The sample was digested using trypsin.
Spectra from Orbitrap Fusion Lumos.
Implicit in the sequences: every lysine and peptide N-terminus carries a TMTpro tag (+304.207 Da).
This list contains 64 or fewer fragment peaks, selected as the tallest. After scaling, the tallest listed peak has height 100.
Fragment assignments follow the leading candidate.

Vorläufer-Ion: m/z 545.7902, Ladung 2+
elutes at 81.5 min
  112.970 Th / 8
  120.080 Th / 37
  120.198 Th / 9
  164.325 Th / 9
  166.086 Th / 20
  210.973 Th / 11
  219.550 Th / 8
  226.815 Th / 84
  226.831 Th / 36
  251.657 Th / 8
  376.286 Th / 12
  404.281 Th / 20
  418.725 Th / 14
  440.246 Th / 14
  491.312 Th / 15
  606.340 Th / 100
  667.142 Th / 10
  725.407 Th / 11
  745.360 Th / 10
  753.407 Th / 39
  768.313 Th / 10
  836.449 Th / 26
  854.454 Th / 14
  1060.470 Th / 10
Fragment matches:
166.086 → y1 +F
404.281 → b1 +V
491.312 → b2 +S
606.340 → b3 +D
753.407 → b4 +F
854.454 → b5 +T
836.449 → b5-H2O
376.286 → a1
725.407 → a4
120.080 → imm(F)
ID: VSDFTAF 0.99
Monoisotopic mass: 1089.5667 Da
Precursor error: -0.8 ppm
Share of listed intensity explained: 55%
Protein match: Phosphate import ATP-binding protein PstB (pstB, Q6MMH0)
Residues: 216-222
Species: Bdellovibrio bacteriovorus
Observed mass: 1089.566 Da
Order not shown by the fragments: none